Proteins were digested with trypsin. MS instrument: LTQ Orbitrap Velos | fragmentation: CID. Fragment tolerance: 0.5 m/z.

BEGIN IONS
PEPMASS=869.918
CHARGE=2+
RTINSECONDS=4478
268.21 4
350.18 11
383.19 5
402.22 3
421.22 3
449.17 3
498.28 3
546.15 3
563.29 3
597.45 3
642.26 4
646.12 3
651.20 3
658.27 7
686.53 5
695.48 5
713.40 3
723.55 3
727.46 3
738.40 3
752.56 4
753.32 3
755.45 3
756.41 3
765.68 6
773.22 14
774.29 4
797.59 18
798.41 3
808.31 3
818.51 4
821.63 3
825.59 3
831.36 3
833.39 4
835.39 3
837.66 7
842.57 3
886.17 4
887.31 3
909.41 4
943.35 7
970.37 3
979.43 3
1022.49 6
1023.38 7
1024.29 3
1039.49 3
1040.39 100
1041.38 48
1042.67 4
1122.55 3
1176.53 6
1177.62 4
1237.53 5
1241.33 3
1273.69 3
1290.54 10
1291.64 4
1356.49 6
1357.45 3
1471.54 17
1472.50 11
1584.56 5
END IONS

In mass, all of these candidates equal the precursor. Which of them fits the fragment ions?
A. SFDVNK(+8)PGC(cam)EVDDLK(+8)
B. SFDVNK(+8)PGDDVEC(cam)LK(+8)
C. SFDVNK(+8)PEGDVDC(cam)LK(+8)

It is A, SFDVNK(+8)PGC(cam)EVDDLK(+8).

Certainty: 99%
What each peak is:
mz,ion
268.21,y2
350.18,b3
383.19,y3
421.22,a4
449.17,b4
498.28,y4
546.15,b5-17
563.29,b5
695.48,y12^2
835.39,b8-18
943.35,y8
1022.49,y9-18
1023.38,y9-17
1024.29,y9-17 M+1
1040.39,y9
1041.38,y9 M+1
1176.53,y10
1177.62,y10 M+1
1290.54,y11
1291.64,y11 M+1
1356.49,b12
1357.45,b12 M+1
1471.54,b13
1472.50,b13 M+1
1584.56,b14